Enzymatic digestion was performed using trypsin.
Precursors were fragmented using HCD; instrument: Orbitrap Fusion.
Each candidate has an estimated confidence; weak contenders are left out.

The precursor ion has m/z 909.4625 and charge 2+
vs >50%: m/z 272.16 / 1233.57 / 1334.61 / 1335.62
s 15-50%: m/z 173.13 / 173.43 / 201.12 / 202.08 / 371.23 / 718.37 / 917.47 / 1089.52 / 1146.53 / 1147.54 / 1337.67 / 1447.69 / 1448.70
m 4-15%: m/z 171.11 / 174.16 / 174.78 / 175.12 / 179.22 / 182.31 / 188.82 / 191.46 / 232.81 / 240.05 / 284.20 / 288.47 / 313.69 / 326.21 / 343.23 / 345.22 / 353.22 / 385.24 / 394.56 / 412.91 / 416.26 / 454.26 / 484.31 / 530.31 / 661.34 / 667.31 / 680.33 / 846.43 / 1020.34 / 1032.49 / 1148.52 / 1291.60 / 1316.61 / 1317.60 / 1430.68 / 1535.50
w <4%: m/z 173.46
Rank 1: SIAVLTSGGDAQGMNAAVR, 99%
Modifications: none
Theoretical neutral mass: 1816.9101 Da
Mass error: +0.2 ppm
Matched intensity: 79%
Cleavages seen: 16 of 18
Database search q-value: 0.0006
Order not shown by the fragments: S1-I2, A17-V18
Peak labels: 175.12 = y1, 345.22 = y3, 416.26 = y4, 530.31 = y5, 661.34 = y6, 718.37 = y7, 846.43 = y8, 917.47 = y9, 1032.49 = y10, 1089.52 = y11, 1146.53 = y12, 1233.57 = y13, 1334.61 = y14, 1447.69 = y15, 201.12 = b2, 272.16 = b3, 371.23 = b4, 484.31 = b5, 1316.61 = y14-H2O, 1317.60 = y14-NH3, 1430.68 = y15-NH3, 353.22 = b4-H2O, 173.13 = a2, 343.23 = a4, 171.11 = internal-AV, 284.20 = internal-IAV, 385.24 = internal-AVLT, 1147.54 = y12+i, 1335.62 = y14+i, 1448.70 = y15+i